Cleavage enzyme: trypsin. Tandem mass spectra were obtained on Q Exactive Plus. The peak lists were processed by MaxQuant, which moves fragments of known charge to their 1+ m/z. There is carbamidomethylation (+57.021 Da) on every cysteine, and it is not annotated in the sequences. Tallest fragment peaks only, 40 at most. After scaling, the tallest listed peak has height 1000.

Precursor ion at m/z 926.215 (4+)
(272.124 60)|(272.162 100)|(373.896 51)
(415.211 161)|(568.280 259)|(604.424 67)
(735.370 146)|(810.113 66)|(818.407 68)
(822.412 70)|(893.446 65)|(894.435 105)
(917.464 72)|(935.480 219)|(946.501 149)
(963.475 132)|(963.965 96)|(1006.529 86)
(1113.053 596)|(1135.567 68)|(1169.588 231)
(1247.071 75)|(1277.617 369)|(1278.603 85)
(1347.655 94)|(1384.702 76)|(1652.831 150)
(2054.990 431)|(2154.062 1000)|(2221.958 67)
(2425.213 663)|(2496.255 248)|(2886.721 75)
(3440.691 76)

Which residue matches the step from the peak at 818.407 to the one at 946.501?
The distance between the peaks is 128.094, which fits the residue mass of lysine (K), 128.095.

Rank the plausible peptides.
SYKQDISLAEAASLAVECIYLVSEDKSSTKHMK
Probability: 0.99

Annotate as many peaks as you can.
[(272.12, "internal AEA"), (272.16, "y4^2"), (415.21, "y3"), (568.28, "b10^2"), (735.37, "b6"), (818.41, "y7"), (822.41, "b7"), (917.46, "b8-18"), (935.48, "b8"), (946.50, "y8"), (963.48, "y16^2"), (1006.53, "b9"), (1113.05, "y19^2"), (1135.57, "b10"), (1169.59, "y20^2"), (1277.62, "b12"), (1347.66, "b13-17"), (1652.83, "y14"), (2054.99, "y17"), (2154.06, "y18"), (2425.21, "b22"), (2496.26, "y22")]